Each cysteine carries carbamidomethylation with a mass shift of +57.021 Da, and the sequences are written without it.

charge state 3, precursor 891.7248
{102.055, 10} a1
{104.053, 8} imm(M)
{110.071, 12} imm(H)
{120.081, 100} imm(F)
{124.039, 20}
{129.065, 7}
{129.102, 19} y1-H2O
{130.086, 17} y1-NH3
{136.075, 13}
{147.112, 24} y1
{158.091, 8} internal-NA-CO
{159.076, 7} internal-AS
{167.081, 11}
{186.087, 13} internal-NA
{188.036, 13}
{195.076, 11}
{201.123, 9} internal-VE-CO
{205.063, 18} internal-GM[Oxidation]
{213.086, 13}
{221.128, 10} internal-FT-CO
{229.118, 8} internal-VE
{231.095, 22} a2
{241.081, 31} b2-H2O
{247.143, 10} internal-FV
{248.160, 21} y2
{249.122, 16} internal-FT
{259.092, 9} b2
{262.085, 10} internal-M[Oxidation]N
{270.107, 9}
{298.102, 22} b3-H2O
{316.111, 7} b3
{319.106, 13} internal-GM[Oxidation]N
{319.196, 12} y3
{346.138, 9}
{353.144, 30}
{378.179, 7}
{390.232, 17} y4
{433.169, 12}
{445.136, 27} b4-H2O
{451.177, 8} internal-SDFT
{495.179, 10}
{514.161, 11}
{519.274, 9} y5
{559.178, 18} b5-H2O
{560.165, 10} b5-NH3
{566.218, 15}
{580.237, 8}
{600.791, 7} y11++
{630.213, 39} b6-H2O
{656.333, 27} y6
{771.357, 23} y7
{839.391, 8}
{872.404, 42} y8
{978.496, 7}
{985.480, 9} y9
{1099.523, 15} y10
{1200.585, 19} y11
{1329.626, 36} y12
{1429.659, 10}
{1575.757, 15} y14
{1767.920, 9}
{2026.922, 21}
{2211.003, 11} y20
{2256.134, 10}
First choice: EEGM[Oxidation]NASDFTFVETNLTDHEAATK 0.99
Elemental formula: C112H169N29O45S; Matched intensity: 74%; Backbone bonds with an ion: 16 of 23; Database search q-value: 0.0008; Order not shown by the fragments: N5-T10, F11-V12

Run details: Enzymatic digestion was performed using trypsin. Mass spectrometer used: Q Exactive. The software merged each recognised isotope cluster into one peak at charge 1.